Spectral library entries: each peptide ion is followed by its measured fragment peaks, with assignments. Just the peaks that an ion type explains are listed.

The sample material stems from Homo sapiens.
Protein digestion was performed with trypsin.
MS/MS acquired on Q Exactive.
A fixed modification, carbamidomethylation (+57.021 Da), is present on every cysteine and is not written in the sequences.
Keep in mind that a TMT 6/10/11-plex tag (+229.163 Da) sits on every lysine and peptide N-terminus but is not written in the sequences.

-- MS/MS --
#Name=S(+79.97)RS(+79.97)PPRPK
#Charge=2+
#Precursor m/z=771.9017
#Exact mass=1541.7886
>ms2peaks
mz = 892.558 intensity = 138 annotation = y6-H3PO4
mz = 823.532 intensity = 849 annotation = y5
mz = 806.507 intensity = 140 annotation = y5-NH3
mz = 722.909 intensity = 101 annotation = p-H3PO4^2
mz = 473.328 intensity = 240 annotation = y2
mz = 455.292 intensity = 176 annotation = b2-H3PO4
mz = 376.277 intensity = 123 annotation = y1
mz = 230.170 intensity = 1000 annotation = whole tag
Posterior probability: 0.99